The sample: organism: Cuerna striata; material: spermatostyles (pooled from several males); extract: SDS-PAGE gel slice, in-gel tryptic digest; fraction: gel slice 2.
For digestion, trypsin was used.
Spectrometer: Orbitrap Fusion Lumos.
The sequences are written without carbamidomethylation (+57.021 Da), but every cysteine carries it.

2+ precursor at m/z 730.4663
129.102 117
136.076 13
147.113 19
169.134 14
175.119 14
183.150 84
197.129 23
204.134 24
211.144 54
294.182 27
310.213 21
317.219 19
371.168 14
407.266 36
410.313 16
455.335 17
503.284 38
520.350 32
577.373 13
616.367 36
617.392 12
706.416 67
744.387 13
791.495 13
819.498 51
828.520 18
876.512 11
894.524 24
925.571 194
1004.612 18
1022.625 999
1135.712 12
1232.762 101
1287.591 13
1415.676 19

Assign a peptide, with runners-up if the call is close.
KVPLPPVLLGELGK 0.99

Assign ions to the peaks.
y1-H2O 129.10, y1 147.11, internal VP-CO 169.13, internal VP 197.13, y2 204.13, b2-NH3 211.14, internal PPV 294.18, internal VPL 310.21, y3 317.22, internal VPLP 407.27, y5 503.28, internal PPVLL 520.35, internal PPVLLG 577.37, y6 616.37, y8 828.52, y9 925.57, y10-H2O 1004.61, y10 1022.63, y11 1135.71, y12 1232.76

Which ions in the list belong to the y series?
y1, y2, y3, y5, y6, y8, y9, y10, y11 and y12.

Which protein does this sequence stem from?
Peptidase M20 dimerisation domain-containing protein (g.19007, A0A1B6EJU9, Cuerna arida), residues 77 to 90.

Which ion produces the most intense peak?
m/z 1022.625, ion y10, the last 10 residues (PPVLLGELGK), charge 1+.

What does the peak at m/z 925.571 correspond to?
At m/z 925.571 the ion is y9, which denotes the last 9 residues (PVLLGELGK), charge 1+.